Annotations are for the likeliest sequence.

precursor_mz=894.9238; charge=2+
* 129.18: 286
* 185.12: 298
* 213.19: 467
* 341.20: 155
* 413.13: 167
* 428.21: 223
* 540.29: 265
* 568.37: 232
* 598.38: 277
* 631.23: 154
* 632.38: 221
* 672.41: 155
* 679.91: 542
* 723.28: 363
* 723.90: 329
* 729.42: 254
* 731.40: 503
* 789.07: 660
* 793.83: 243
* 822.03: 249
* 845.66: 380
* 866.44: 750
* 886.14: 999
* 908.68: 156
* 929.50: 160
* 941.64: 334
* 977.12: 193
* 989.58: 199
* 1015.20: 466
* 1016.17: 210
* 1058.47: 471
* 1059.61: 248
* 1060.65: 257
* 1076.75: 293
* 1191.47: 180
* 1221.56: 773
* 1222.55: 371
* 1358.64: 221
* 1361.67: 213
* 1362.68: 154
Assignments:
y3: 341.20
y4: 428.21
y6: 598.38
y7: 729.42
y9: 929.50
y10: 1058.47
y11: 1221.56
y12: 1358.64
y12^2: 679.91
y13^2: 723.28
y14^2: 789.07
y15^2: 845.66
b2: 213.19
b5: 568.37
b6: 731.40
b8: 989.58
b9: 1060.65
b10: 1191.47
b12: 1361.67
b15^2: 822.03
y1-H2O: 129.18
b4-H2O: 413.13
a2: 185.12
a5: 540.29
prec-H2O^2: 886.14
y10 13C: 1059.61
y11 13C: 1222.55
b12 13C: 1362.68
Candidates, best first:
1. VLMSHYEEAMGLSGHK (secure, 99%)
Formula: C77H121N21O24S2
Matched intensity: 73%

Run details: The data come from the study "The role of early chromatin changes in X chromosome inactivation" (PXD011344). The sample was sourced from Mus musculus. Sample details: strain: TX1072 female embryonic stem cell line or derived clone; material: embryonic stem cell nuclear extract; extract: anti-FLAG immunoprecipitation, on-bead digest. The digesting enzyme was trypsin. Data were collected with HCD fragmentation on Orbitrap Fusion. MS2 resolution: low (0.5 m/z tolerance).